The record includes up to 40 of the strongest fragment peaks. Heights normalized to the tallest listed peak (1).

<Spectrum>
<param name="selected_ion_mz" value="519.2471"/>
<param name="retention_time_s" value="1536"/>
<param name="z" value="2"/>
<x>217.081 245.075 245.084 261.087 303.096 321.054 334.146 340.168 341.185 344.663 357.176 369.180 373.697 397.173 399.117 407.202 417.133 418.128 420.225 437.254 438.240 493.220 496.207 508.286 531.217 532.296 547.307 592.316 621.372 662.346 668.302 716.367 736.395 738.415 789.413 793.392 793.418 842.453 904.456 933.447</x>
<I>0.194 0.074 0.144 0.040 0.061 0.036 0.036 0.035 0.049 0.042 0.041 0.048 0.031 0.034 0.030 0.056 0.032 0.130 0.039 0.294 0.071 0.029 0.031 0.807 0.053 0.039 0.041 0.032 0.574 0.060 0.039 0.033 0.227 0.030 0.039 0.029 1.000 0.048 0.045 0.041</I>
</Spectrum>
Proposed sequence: DEGDIAYVR
Confidence: firm, 99%
Not ruled out: none in contention
Modifications: none; Molecular formula: C44H68N12O17; Precursor error: -2.8 ppm; From protein: DUF1131 domain-containing protein (CCNA_00058, A0A0H3C558); Organism: Caulobacter vibrioides; Measured neutral mass: 1036.480 Da; Order not shown by the fragments: D1-E2, Y7-R9
Peak identities: y(3) 437.254, y(4) 508.286, y(5) 621.372, y(6) 736.395, y(7) 793.418, b(2) 245.075, y(3)-NH3 420.225, y(8)-H2O 904.456, b(4)-H2O 399.117, a(2) 217.081, int. GDIA 357.176

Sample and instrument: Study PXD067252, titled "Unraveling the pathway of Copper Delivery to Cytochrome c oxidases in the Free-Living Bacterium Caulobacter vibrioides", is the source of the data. Sample source (organism): Caulobacter vibrioides NA1000. Proteins were digested with trypsin. MS instrument: timsTOF Pro.